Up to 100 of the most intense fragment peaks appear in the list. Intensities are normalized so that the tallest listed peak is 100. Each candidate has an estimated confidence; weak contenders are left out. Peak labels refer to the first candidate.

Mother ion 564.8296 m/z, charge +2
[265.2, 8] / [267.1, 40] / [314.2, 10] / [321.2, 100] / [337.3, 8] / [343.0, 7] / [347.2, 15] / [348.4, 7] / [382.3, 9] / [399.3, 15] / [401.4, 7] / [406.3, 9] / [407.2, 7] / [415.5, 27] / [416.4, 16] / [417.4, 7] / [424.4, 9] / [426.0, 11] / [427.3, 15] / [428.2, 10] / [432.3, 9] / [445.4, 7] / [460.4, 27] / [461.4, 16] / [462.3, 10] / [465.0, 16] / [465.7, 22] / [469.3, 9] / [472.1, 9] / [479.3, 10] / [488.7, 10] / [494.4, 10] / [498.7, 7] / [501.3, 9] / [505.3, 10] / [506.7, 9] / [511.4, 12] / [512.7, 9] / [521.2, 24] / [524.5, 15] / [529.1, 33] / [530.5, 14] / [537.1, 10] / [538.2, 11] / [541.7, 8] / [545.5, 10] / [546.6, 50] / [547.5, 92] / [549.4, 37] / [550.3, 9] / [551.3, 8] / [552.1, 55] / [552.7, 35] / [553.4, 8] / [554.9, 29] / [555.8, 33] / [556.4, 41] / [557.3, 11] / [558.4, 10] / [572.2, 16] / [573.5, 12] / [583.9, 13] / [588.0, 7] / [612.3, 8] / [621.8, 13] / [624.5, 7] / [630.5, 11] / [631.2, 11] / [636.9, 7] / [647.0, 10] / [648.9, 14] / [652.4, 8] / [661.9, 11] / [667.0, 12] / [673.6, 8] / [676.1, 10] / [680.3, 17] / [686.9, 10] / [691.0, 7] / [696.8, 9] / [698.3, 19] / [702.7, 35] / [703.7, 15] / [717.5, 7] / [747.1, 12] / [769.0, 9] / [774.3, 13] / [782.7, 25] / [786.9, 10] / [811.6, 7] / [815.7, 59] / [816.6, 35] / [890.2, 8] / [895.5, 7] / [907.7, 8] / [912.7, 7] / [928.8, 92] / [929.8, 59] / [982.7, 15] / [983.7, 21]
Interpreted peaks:
  347.2 y3
  460.4 y4
  465.0 y8^2
  555.8 parent-18^2
  573.5 y5
  702.7 y6
  703.7 y6 M+1
  782.7 b7
  815.7 y7
  816.6 y7 M+1
  928.8 y8
  929.8 y8 M+1
  982.7 b9
Best match: AELLELIEAK - 0.99
PTMs: none; Explained intensity: 25%; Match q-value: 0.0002; Observed mass: 1127.645 Da; Residues whose order the peaks leave open: A1-E2, E8-A9

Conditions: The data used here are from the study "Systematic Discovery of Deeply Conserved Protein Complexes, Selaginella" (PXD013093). Derived from Selaginella moellendorffii. The sample: run type: fraction series; material: green tissue; extract: native protein extract, size exclusion chromatography; fraction: SEC fraction 03. Digested with trypsin. The instrument was Orbitrap Fusion Lumos. Low-resolution MS/MS; allow 0.5 m/z on fragment masses.